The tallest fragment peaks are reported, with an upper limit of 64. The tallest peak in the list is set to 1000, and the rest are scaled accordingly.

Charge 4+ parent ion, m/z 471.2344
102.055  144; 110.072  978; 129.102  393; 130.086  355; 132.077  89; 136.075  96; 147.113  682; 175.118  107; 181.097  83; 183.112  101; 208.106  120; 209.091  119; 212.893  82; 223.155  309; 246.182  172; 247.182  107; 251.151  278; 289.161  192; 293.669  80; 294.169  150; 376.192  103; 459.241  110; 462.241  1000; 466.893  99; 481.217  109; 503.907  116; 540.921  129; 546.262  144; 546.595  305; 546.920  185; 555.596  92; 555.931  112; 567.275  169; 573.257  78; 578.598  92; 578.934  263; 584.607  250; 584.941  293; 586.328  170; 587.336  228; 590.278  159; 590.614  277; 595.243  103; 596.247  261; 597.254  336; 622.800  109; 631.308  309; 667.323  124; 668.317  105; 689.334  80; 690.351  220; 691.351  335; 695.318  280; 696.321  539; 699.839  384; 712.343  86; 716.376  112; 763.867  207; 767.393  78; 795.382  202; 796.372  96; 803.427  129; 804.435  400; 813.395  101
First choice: LNQQHQTDRTELENR, probability 99%
PTMs: none
Molecular formula: C75H124N28O29
Mass error: -0.2 ppm
Explained intensity: 23%
Bonds covered: 8 of 14
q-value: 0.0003
Source protein: Microtubule-associated tumor suppressor 1 homolog (Mtus1, Q5HZI1)
Residues: 932-946
Organism: Mus musculus
Precursor neutral mass: 1880.908 Da
Residues whose order the peaks leave open: N2-Q3, T7-D8, R9-E13
Explained peaks: Imm-E 102.055, Imm-H 110.072, y(1) 175.118, y(2) 289.161, y(7)++ 459.241, y(11)+++ 466.893, y(9)++ 567.275, y(14)+++ 590.278, y(14)+++ isotope 590.614, y(10)++ 631.308, y(11)++ 699.839, y(12)++ 763.867

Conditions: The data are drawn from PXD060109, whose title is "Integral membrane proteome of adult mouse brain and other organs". The sample derives from Mus musculus. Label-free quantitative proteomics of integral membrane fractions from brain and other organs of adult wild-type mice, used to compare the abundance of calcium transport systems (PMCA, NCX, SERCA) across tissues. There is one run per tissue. Conditions of this sample: genotype: wild type; material: intestine; extract: integral membrane fraction (carbonate-extracted); time: adult. Protein cleavage by trypsin.